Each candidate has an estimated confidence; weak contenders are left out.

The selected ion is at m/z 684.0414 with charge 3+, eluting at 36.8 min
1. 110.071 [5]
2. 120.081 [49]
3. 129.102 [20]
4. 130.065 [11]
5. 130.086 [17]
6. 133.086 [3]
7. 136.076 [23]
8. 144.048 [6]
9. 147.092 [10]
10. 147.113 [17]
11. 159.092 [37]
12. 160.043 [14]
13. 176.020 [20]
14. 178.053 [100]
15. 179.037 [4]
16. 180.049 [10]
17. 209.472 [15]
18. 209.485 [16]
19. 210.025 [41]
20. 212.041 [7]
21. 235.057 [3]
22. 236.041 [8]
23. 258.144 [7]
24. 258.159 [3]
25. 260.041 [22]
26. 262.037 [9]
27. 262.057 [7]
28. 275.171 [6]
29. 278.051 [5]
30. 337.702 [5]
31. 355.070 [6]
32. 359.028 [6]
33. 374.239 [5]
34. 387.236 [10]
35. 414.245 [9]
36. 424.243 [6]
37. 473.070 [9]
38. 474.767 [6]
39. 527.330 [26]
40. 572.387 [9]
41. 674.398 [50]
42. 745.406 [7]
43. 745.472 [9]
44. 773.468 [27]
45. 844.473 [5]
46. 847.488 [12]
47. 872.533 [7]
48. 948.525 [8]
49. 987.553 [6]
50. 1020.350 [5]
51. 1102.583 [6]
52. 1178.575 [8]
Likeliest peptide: RGSLIFVVDDTGSMGRVIK 99%
Elemental formula: C89H152N26O27S; Monoisotopic mass: 2049.1041 Da; Explained intensity: 42%; Neutral mass: 2049.102 Da
Annotated peaks: 147.11 y1, 572.39 y5, 847.49 y8, 424.24 y8 2+, 948.53 y9, 474.77 y9 2+, 1178.58 y11, 414.25 b4, 527.33 b5, 674.40 b6, 337.70 b6 2+, 773.47 b7, 387.24 b7 2+, 872.53 b8, 987.55 b9, 1102.58 b10, 129.10 y1-H2O, 130.09 y1-NH3, 745.47 a7, 258.14 internal GSL, 120.08 immonium F
Likely interfering peptide: GGYC[Carbamidomethyl]HNDDTWVEEIVQK (3+, m/z 683.97): 275.17 y2, 374.24 y3, 745.41 y6, 844.47 y7, 1020.35 b9

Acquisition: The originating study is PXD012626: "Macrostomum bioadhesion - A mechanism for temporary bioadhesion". Sample source (organism): Macrostomum lignano. Protease: trypsin. The peptide ions were fragmented by HCD; the mass spectrometer was Q Exactive.